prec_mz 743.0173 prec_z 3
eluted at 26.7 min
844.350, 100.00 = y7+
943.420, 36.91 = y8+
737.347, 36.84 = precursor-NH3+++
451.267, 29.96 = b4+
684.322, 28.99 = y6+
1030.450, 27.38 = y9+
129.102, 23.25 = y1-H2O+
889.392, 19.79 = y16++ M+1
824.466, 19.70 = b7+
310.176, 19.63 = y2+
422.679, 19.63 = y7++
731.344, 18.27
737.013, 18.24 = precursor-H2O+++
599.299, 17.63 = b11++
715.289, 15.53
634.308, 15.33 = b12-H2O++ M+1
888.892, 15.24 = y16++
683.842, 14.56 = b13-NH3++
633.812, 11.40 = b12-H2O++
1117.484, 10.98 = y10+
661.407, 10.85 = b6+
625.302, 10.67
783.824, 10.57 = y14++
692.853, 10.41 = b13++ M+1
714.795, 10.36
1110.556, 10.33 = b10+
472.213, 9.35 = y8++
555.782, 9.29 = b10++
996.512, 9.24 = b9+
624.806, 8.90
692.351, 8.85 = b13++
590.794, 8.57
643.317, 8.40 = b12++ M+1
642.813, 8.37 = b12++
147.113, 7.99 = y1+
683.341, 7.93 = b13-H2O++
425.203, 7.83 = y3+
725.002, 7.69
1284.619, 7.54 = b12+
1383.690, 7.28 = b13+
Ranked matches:
1. KPPQPLYDGNSSVC(cam)STADYK: 99%
Modifications: carbamidomethylation on C14
Molecular formula: C96H147N25O34S
Theoretical neutral mass: 2226.0263 Da
Mass error: +1.7 ppm
Share of listed intensity explained: 88%
Observed mass: 2226.030 Da
Order not shown by the fragments: K1-Q4, P5-L6, D8-G9, S15-A17

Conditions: Recorded for this sample: run type: standard. Acquired with HCD fragmentation. Origin: chemical peptide synthesis.